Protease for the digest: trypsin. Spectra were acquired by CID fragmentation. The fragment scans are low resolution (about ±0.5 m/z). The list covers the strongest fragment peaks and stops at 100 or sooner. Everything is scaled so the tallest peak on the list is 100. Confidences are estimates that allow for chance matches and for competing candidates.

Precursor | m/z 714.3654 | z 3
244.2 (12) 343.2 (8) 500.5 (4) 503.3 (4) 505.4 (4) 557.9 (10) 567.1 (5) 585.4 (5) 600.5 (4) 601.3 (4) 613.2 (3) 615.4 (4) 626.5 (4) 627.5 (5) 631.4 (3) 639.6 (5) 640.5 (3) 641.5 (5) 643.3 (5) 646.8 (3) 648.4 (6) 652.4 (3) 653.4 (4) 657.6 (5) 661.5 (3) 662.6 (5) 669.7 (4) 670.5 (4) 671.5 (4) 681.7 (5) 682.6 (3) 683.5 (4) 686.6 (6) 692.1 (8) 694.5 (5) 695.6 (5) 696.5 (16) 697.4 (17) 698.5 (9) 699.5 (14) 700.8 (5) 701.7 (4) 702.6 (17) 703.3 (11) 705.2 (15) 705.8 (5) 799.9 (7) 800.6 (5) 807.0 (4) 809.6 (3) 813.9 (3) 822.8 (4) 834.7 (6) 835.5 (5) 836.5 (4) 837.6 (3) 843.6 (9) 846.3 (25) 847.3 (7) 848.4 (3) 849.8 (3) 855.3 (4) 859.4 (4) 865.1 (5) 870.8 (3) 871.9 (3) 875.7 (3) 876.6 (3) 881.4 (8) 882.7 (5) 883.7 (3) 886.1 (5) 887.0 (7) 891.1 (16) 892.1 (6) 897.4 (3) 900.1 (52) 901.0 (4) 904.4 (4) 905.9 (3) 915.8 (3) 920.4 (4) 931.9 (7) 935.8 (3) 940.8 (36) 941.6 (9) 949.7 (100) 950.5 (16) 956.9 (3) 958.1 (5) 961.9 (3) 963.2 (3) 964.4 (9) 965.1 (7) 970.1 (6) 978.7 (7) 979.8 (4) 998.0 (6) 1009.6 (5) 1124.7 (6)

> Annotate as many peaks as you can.
244.2 → y2 +PK
343.2 → y3 +V
585.4 → y5 +EI
699.5 → y6 +N
846.3 → y7 +F
1009.6 → y8 +Y
1124.7 → y9 +D
631.4 → b5
904.4 → b8 +DTG
843.6 → b14^2+
900.1 → b15^2+ +I
949.7 → b16^2+ +V
557.9 → b10-18^2+
891.1 → b15-18^2+
940.8 → b16-18^2+

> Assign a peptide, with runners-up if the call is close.
1) QINKFDTGLDYFNEIVPK (0.99)

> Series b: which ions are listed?
b5, b8, b14, b15 and b16.

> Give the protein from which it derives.
ABC-type glycerol-3-phosphate transport system, substrate-binding protein (SAMN02745229_00490, A0A1M5T5D0, Butyrivibrio fibrisolvens), residues 199 to 216.